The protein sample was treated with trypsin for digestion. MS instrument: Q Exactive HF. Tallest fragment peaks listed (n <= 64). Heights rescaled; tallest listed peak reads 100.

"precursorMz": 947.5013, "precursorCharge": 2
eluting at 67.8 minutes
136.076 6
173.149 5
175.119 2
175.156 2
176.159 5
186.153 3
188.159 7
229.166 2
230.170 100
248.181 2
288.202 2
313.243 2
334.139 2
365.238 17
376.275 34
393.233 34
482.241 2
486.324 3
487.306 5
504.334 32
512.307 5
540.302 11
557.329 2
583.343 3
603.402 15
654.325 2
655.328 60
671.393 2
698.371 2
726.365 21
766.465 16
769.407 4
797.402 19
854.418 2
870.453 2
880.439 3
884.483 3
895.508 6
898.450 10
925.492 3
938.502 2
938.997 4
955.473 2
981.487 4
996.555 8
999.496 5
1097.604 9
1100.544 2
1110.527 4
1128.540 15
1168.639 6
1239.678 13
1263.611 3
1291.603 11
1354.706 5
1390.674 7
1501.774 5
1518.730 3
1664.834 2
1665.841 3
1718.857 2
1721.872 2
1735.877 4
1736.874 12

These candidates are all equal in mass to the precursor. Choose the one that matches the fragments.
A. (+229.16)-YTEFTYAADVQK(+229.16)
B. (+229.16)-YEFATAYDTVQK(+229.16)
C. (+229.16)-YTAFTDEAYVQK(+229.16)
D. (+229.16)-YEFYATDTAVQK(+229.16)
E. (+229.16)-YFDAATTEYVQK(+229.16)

(+229.16)-YFDAATTEYVQK(+229.16), choice E.

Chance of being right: 99%
Peaks accounted for:
Imm-Y	136.08
whole tag	230.17
int(FDA)	334.14
a1	365.24
y1	376.28
b1	393.23
y2-H2O	486.32
y2-NH3	487.31
y2	504.33
a2	512.31
b2	540.30
y3	603.40
b3	655.33
a4	698.37
b4	726.37
y4	766.47
a5	769.41
b5	797.40
a6	870.45
b6-H2O	880.44
y5	895.51
b6	898.45
prec-H2O^2	938.50
prec-NH3^2	939.00
b7-H2O	981.49
y6	996.56
b7	999.50
y7	1097.60
a8	1100.54
b8-H2O	1110.53
b8	1128.54
y8	1168.64
y9	1239.68
a9	1263.61
b9	1291.60
y10	1354.71
b10	1390.67
y11	1501.77
b11	1518.73